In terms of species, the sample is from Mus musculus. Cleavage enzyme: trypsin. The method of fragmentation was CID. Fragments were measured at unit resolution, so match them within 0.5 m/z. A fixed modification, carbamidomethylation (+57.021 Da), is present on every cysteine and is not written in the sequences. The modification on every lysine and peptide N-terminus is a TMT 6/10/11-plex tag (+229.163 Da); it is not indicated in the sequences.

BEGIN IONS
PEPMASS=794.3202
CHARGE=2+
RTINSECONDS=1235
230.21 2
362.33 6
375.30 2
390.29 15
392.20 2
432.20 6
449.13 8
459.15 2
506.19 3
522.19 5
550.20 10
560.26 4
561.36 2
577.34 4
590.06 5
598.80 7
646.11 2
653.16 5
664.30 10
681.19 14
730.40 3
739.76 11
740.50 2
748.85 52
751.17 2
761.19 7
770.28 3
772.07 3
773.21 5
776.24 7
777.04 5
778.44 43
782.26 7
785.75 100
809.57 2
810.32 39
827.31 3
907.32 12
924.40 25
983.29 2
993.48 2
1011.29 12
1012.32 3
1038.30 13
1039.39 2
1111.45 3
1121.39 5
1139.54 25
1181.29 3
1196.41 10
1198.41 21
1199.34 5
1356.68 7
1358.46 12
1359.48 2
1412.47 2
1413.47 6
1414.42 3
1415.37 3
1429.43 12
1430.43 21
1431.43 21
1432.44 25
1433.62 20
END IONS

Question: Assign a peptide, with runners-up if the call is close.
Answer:
- CCMENSQGCGR | 0.99

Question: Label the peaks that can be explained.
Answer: 390.29 (b1) | 392.20 (y3) | 432.20 (y4-NH3) | 449.13 (y4) | 522.19 (a2) | 550.20 (b2) | 560.26 (y5-NH3) | 577.34 (y5) | 653.16 (a3) | 664.30 (y6) | 681.19 (b3) | 761.19 (y7-NH3) | 778.44 (y7) | 782.26 (a4) | 785.75 (prec-H2O^2) | 810.32 (b4) | 907.32 (y8) | 924.40 (b5) | 993.48 (b6-H2O) | 1011.29 (b6) | 1012.32 (b6 M+1) | 1038.30 (y9) | 1039.39 (y9 M+1) | 1111.45 (a7) | 1121.39 (b7-H2O) | 1139.54 (b7) | 1181.29 (y10-NH3) | 1196.41 (b8) | 1198.41 (y10) | 1199.34 (y10 M+1) | 1413.47 (b10) | 1414.42 (b10 M+1)

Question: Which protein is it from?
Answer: Tetraspanin-9 (Tspan9, Q8BJU2), residues 169 to 179.

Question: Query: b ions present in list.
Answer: b1, b2, b3, b4, b5, b6, b7, b8 and b10.

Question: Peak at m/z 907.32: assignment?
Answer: The ion y8 gives the peak at m/z 907.32; it corresponds to the last 8 residues (ENSQGCGR), charge 1+.

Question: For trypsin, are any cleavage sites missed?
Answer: No, none.